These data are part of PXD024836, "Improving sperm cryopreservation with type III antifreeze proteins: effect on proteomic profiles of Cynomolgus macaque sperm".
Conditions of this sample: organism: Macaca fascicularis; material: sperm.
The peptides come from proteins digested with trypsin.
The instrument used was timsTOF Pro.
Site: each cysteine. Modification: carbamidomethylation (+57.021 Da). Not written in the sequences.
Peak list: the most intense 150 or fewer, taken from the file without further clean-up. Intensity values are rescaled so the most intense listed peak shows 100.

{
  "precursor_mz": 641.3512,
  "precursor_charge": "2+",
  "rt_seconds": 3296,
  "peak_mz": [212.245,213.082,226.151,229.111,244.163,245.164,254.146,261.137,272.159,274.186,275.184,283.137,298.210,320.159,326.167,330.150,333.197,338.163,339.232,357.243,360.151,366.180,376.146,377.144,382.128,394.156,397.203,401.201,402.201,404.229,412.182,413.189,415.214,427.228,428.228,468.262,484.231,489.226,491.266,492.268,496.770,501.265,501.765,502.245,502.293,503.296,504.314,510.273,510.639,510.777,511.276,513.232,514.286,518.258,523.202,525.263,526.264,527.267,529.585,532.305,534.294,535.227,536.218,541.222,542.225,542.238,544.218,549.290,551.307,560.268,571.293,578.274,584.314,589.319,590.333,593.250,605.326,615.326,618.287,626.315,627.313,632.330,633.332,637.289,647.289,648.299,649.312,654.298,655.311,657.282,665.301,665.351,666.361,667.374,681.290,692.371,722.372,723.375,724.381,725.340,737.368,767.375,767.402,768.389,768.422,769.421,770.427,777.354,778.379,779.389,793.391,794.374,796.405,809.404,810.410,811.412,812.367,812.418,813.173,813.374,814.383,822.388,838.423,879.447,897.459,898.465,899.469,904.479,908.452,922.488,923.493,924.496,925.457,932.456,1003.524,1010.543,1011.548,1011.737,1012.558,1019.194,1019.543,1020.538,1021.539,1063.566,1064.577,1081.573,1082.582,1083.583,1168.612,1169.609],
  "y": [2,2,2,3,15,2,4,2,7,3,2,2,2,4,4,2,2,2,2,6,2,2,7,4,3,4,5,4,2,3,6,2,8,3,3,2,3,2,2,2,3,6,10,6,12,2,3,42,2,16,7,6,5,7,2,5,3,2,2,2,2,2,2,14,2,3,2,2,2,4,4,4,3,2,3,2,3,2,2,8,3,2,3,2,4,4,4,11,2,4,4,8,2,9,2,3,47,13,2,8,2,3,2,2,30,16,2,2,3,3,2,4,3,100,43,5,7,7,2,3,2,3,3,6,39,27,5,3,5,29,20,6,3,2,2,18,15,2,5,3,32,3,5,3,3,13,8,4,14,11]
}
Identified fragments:
  897.459 y(7)
  768.422 y(6)
  898.465 y(7) isotope
  1010.543 y(8)
  769.421 y(6) isotope
  244.163 y(2)
  1011.548 y(8) isotope
  1168.612 y(10)
  541.222 internal ETYF
  1081.573 y(9)
  1169.609 y(10) isotope
  667.374 y(5)
  1082.582 y(9) isotope
  415.214 internal ALET
  272.159 b(3)
  376.146 internal ETY-H2O
  357.243 y(3)
  879.447 y(7)-H2O
  412.182 internal TYF
  899.469 y(7) 2nd isotope
  514.286 b(5)
  525.263 internal TYFI
  1012.558 y(8) 2nd isotope
  254.146 b(3)-H2O
  394.156 internal ETY
  401.201 internal SALE
  1083.583 y(9) 2nd isotope
  925.457 b(8)
  778.379 b(7)
  504.314 y(4)
  1063.566 y(9)-H2O
  496.770 y(8)-H2O^2
  526.264 internal TYFI isotope
  1064.577 y(9)-H2O isotope
  226.151 y(2)-H2O
  542.225 internal ETYF isotope
  402.201 internal SALE isotope
  413.189 internal TYF isotope
  770.427 y(6) 2nd isotope
  527.267 internal TYFI 2nd isotope
  615.326 b(6)
  245.164 y(2) isotope
Likeliest peptide: LSALETYFIPK (near certain)
Mods: none | Molecular formula: C62H96N12O17 | Bond coverage: 9 of 10 | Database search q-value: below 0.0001 | Measured neutral mass: 1280.688 Da | Order not fixed by the main ion series: P10-K11
Probable co-eluting peptide: DFPLSGYVEVR (2+, m/z 641.32): y(2) 274.186, b(3) 360.151, y(4) 502.293, b(5) 560.268, y(5) 665.351, y(6) 722.372, y(7) 809.404, y(8) 922.488, y(9) 1019.543